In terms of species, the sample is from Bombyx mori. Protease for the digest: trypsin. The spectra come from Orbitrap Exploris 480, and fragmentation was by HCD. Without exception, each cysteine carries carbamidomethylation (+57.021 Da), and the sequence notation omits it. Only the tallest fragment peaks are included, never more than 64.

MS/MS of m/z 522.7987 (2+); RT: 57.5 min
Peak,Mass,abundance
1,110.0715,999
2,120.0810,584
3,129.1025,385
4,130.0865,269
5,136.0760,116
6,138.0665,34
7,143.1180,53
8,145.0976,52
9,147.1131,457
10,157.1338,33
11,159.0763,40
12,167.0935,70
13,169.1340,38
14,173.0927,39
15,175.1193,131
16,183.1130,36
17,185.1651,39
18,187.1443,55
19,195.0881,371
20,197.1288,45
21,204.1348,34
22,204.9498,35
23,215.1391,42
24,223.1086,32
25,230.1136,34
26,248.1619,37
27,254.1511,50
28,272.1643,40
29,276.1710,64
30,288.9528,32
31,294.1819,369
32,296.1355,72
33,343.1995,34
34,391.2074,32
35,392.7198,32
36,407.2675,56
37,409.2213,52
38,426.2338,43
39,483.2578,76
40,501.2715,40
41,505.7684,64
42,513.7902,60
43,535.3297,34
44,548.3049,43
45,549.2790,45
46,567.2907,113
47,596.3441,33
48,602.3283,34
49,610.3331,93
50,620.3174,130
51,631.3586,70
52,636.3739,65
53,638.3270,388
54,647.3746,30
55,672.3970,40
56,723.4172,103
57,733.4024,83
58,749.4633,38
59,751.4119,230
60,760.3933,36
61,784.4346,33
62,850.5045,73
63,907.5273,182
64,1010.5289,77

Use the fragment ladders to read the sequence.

Given a precursor m/z of 522.7987 and a charge of 2+, the neutral mass equals 1043.583 Da.

The y-ion series, read from the C-terminus, with a start of 19.018 (water plus a proton):
y1 147.1131: +128.0953 = K
y2 294.1819: +147.0688 = F
y3 407.2675: +113.0856 = L/I
y ion 535.3297: +128.0622 = possibly Q, or A + G
y ion 636.3739: +101.0442 = T
y ion 749.4633: +113.0894 = L/I
y ion 850.5045: +101.0412 = T
y ion 907.5273: +57.0228 = G
Delta mass, final y ion to intact peptide (MH+): 137.06 = H

b ions, from the N-terminus, starting at a proton (1.007):
b2 195.0881: +194.0808 = possibly G + H
b3 296.1355: +101.0474 = T
b4 409.2213: +113.0858 = L/I
b6 567.2907: +158.0694 = possibly A + S, or G + T
b7 638.3270: +71.0363 = A
b8 751.4119: +113.0849 = L/I
The last b ion falls 275.17 short of MH+ minus water, which corresponds to possibly F + K

Given the precursor mass, the b ion at 567.2907 and the y ion at 535.3297 break bonds that are 57.02 apart: G

The matched sequence, HGTITGAIFK, has a theoretical mass of 1043.576 Da. Note that the steps do not separate L from I.

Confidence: highly likely, 90%
Annotation: y1 = 147.1131, y2 = 294.1819, y3 = 407.2675, y5 = 535.3297, y6 = 636.3739, y7 = 749.4633, y8 = 850.5045, y9 = 907.5273, b2 = 195.0881, b3 = 296.1355, b4 = 409.2213, b6 = 567.2907, b7 = 638.3270, b8 = 751.4119, y1-18 = 129.1025, y1-17 = 130.0865, y2-18 = 276.1710, b4-18 = 391.2074, b6-18 = 549.2790, b7-18 = 620.3174, b8-18 = 733.4024, a2 = 167.0935, a7 = 610.3331, a8 = 723.4172, precursor-18^2+ = 513.7902, int GT = 159.0763, int TI-28 = 187.1443, int TI-18 = 197.1288, int TI = 215.1391, int TGA = 230.1136, int ITGA = 343.1995, Imm-H = 110.0715, Imm-F = 120.0810